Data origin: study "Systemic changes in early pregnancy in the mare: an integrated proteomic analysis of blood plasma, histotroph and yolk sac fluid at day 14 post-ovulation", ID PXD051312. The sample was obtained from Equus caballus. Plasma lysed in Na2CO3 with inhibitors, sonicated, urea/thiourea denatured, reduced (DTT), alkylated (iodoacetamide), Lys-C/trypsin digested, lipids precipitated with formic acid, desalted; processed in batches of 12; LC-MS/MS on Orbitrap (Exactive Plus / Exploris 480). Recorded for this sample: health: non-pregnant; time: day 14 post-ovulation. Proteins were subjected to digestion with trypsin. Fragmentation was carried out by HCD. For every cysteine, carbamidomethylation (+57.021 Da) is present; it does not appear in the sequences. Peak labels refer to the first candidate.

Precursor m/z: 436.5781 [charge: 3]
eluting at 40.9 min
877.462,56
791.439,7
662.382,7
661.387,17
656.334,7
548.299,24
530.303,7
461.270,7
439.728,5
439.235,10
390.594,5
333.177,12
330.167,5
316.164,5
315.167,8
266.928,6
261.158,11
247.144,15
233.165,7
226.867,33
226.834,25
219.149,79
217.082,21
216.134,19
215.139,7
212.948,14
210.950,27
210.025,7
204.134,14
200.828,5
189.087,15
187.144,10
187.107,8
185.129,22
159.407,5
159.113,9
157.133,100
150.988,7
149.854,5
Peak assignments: 204.13 [y2 +GK], 333.18 [y3 +E], 461.27 [y4 +K], 548.30 [y5 +S], 661.39 [y6 +L], 877.46 [y8 +SE], 439.24 [y8^2], 185.13 [b2 +AL], 187.11 [y2-NH3], 315.17 [y3-H2O], 157.13 [a2], 189.09 [internal-SE-CO], 216.13 [internal-SK], 217.08 [internal-SE], 219.15 [internal-FV-CO], 233.17 [internal-LF-CO], 247.14 [internal-FV], 261.16 [internal-LF], 330.17 [internal-SEL]
Proposed peptide: ALFVSELSKEGK
Confidence in the match: 99%
Mods: none
Theoretical neutral mass: 1306.7133 Da
Error: -0.6 ppm
Residues whose order the peaks leave open: A1-L2, F3-V4, S5-E6, G11-K12